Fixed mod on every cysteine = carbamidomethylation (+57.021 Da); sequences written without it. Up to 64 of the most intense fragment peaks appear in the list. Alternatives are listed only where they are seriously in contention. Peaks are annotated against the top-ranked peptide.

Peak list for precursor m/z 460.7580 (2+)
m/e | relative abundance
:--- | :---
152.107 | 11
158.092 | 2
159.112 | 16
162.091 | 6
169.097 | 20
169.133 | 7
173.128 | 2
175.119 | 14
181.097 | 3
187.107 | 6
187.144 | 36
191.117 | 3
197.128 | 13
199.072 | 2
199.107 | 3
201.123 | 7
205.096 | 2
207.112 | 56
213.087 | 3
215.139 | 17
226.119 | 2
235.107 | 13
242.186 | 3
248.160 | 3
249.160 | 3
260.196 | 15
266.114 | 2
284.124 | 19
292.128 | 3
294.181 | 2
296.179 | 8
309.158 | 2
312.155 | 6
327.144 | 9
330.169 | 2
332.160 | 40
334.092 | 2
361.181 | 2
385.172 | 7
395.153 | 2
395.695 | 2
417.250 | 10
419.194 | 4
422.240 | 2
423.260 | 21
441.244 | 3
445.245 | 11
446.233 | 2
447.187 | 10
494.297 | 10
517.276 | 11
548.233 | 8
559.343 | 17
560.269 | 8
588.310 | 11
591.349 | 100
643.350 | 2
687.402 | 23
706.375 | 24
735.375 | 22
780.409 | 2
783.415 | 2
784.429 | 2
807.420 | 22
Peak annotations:
| m/z | ion |
|---|---|
| 260.196 | y2 +LK |
| 423.260 | y3 +Y |
| 494.297 | y4 +A |
| 591.349 | y5 +P |
| 296.179 | y5^2 |
| 706.375 | y6 +D |
| 807.420 | y7 +T |
| 215.139 | b2 +LT |
| 330.169 | b3 +D |
| 242.186 | y2-H2O |
| 197.128 | b2-H2O |
| 312.155 | b3-H2O |
| 187.144 | a2 |
| 284.124 | DPA internal |
| 332.160 | PAY internal |
| 385.172 | TDPA internal |
| 445.245 | PAYL internal |
| 447.187 | DPAY internal |
Match: LTDPAYLK - almost certain, 99%
Mods: none
Molecular formula: C43H69N9O13
Theoretical neutral mass: 919.5015 Da
Mass error: -0.0 ppm
Intensity explained: 52%

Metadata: Sample origin: Pseudomonas aeruginosa PAO1. The sample: material: cells; medium: M9 minimal medium; time: 16 h (mid-log phase). Protease for the digest: trypsin. Acquisition instrument: Q Exactive.